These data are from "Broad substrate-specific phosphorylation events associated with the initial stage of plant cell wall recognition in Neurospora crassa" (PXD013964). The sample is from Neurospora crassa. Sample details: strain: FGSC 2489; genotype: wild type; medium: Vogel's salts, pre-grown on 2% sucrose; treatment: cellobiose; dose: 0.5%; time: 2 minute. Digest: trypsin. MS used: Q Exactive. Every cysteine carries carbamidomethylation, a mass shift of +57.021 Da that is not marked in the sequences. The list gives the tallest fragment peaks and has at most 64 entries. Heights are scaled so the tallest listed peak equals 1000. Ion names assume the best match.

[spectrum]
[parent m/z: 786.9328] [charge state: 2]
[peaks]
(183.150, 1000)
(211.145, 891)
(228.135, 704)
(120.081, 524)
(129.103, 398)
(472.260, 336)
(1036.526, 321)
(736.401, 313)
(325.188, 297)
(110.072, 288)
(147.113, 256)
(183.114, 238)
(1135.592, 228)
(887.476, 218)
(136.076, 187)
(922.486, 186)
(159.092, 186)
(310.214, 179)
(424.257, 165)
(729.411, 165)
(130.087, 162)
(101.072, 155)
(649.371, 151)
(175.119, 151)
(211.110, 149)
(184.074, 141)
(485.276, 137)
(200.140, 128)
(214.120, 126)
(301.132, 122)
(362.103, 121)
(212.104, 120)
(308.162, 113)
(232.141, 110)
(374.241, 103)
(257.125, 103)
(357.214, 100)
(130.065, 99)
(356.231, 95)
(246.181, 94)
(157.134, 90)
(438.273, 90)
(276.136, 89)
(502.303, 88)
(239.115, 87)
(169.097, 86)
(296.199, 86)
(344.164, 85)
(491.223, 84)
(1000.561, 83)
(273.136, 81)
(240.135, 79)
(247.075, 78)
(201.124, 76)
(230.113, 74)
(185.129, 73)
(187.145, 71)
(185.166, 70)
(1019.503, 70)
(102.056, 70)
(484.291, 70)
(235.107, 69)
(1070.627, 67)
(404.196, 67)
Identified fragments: y1 +K (147.113), y2 +V (246.181), y3 +Q (374.241), y4 +Q (502.303), y5 +F (649.371), y6 +S (736.401), y7 +W (922.486), y8 +N (1036.526), y9 +V (1135.592), b2 +IN (228.135), b3 +P (325.188), b4 +L (438.273), y1-18 (129.103), y1-17 (130.087), y3-18 (356.231), y3-17 (357.214), y4-18 (484.291), y4-17 (485.276), y8-17 (1019.503), b2-17 (211.110), b3-17 (308.162), a2 (200.140), int(PLV) (310.214), int(FQQ) (404.196), int(NPLV) (424.257), int(SFQQ) (491.223), imm(Q) (101.072), imm(F) (120.081), imm(W) (159.092)
Ranking:
  INPLVNWSFQQVK [99%]
Modifications: none
Elemental formula: C74H113N19O19
Monoisotopic mass: 1571.8460 Da
Source protein: phosphoadenylyl-sulfate reductase (thioredoxin) (NCU02005, Q7SFM7)